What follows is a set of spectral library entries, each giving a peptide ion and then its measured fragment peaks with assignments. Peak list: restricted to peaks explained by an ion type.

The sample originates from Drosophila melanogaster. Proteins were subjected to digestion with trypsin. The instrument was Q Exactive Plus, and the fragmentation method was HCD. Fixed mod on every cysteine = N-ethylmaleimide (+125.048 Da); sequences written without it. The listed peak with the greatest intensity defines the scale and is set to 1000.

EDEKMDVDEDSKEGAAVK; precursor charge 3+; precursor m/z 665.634
147.113 : 341 <y1>, 227.067 : 78 <b2-18>, 245.077 : 127 <b2>
246.181 : 72 <y2>, 395.227 : 308 <y8(2+)>, 452.739 : 84 <y9(2+)>
508.255 : 105 <y10-18(2+)>, 517.263 : 230 <y10(2+)>, 541.262 : 170 <y15(3+)>
574.320 : 190 <y6>, 584.278 : 203 <y16(3+)>, 622.620 : 186 <y17(3+)>
624.312 : 134 <y12(2+)>, 659.630 : 1000 <prec-18(3+)>, 681.824 : 68 <y13(2+)>
702.413 : 104 <y7>, 747.344 : 230 <y14(2+)>, 748.285 : 83 <b6>
875.363 : 85 <b16(2+)>, 944.367 : 93 <b8-18>, 962.376 : 143 <b8>
How sure: firm, 99%